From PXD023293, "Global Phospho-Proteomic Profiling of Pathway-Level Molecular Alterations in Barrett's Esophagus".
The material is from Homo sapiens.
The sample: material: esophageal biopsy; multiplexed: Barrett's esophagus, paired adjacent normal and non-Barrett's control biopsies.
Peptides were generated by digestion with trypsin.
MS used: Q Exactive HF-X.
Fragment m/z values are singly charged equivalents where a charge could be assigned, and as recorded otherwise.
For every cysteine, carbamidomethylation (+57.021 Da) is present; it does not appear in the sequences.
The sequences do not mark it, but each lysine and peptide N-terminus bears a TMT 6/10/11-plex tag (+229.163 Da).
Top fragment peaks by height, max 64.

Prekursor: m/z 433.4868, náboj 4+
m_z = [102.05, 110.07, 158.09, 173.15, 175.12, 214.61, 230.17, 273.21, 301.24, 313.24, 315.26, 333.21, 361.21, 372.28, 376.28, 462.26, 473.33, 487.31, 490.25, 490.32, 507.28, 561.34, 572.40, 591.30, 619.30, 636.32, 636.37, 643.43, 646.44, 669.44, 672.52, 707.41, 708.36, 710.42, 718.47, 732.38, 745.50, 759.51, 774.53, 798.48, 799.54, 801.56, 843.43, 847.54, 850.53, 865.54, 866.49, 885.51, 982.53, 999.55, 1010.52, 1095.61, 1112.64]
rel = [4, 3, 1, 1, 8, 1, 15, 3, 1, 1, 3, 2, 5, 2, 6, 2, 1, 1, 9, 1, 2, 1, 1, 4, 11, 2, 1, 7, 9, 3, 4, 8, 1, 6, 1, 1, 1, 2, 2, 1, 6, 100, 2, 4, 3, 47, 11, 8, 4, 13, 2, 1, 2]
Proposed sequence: MEELNSEKHR (confidence 99%)
Mods: only the fixed ones; Molecular formula: C67[13C]8H125N19[15N]2O23S; Monoisotopic mass: 1729.9187 Da; Error: -0.3 ppm; Organism: Homo sapiens; Observed mass: 1729.918 Da
Annotation: 230.17 = whole tag | 999.55 = y6 | 619.30 = b3 | 490.25 = b2 | 175.12 = y1 | 885.51 = y5 | 361.21 = b1 | 982.53 = y6-NH3 | 591.30 = a3 | 102.05 = imm. E | 110.07 = imm. H | 669.44 = y3 | 462.26 = a2 | 1112.64 = y7 | 333.21 = a1 | 798.48 = y4 | 732.38 = b4 | 1095.61 = y7-NH3 | 158.09 = y1-NH3